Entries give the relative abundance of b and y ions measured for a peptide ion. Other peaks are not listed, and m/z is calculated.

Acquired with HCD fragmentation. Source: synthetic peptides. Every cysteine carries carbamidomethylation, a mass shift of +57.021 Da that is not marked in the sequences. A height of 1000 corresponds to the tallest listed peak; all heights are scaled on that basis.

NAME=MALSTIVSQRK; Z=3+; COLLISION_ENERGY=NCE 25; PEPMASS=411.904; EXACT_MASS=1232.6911
{551.833, 1000} "y10++"
{516.314, 812} "y9++"
{459.772, 428} "y8++"
{518.305, 320} "y4"
{617.373, 314} "y5"
{203.085, 197} "b2"
{416.256, 133} "y7++"
{918.537, 73} "y8"
{730.457, 72} "y6"
{309.190, 52} "y5++"
{831.505, 49} "y7"
{365.732, 43} "y6++"
{431.272, 32} "y3"
{316.169, 26} "b3"
{259.656, 22} "y4++"
{504.249, 15} "b5"
{147.113, 14} "y1"
{303.214, 13} "y2"
{403.201, 4} "b4"
{216.140, 2} "y3++"

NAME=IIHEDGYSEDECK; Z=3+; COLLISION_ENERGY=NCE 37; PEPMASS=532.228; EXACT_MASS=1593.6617
{307.143, 1000} "y2"
{551.213, 782} "y4"
{767.288, 517} "y6"
{665.325, 497} "b6"
{364.234, 358} "b3"
{680.256, 333} "y5"
{436.186, 259} "y3"
{147.113, 207} "y1"
{608.304, 116} "b5"
{493.277, 111} "b4"
{828.389, 110} "b7"
{227.175, 25} "b2"
{915.421, 18} "b8"
{684.754, 17} "y11++"
{384.147, 15} "y6++"
{333.166, 14} "b6++"
{1102.399, 12} "y9"
{304.656, 11} "b5++"
{1231.442, 10} "y10"
{987.372, 9} "y8"
{276.110, 7} "y4++"
{930.351, 7} "y7"
{458.214, 6} "b8++"
{1159.490, 6} "b10"

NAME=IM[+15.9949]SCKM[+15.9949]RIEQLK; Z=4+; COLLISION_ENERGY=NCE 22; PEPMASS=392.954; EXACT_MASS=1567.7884
{485.909, 1000} "y11+++"
{436.897, 303} "y10+++"
{655.307, 62} "b10++"
{467.263, 45} "y7++"
{147.113, 29} "y1"
{261.127, 19} "b2"
{531.310, 15} "y8++"
{407.886, 12} "y9+++"
{611.326, 12} "y9++"
{654.842, 9} "y10++"
{474.902, 8} "b11+++"
{394.521, 6} "b9+++"
{260.197, 6} "y2"
{354.543, 6} "y8+++"
{318.646, 5} "b5++"
{348.159, 5} "b3"
{388.255, 4} "y3"
{517.298, 4} "y4"
{508.189, 3} "b4"
{311.844, 2} "y7+++"
{636.284, 2} "b5"

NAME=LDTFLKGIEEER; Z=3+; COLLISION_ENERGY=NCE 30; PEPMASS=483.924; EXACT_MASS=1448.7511
{732.352, 1000} "y6"
{668.841, 802} "y11++"
{611.327, 754} "y10++"
{860.447, 434} "y7"
{430.727, 314} "y7++"
{229.118, 308} "b2"
{487.269, 281} "y8++"
{560.803, 276} "y9++"
{562.247, 240} "y4"
{973.531, 194} "y8"
{304.162, 158} "y2"
{433.204, 121} "y3"
{175.119, 96} "y1"
{675.331, 75} "y5"
{477.234, 42} "b4"
{775.435, 38} "b7"
{330.166, 37} "b3"
{1120.600, 21} "y9"

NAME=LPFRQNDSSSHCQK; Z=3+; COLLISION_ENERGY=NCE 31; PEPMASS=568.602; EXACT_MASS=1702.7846
{795.858, 1000} "y13++"
{747.331, 543} "y12++"
{417.182, 196} "y7++"
{147.113, 187} "y1"
{659.293, 171} "y5"
{746.325, 136} "y6"
{833.357, 130} "y7"
{435.202, 110} "y3"
{572.261, 109} "y4"
{871.442, 49} "b7"
{436.225, 47} "b7++"
{779.347, 45} "b13++"
{673.797, 42} "y11++"
{330.150, 35} "y5++"
{715.318, 33} "b12++"
{286.634, 27} "y4++"
{211.144, 26} "b2"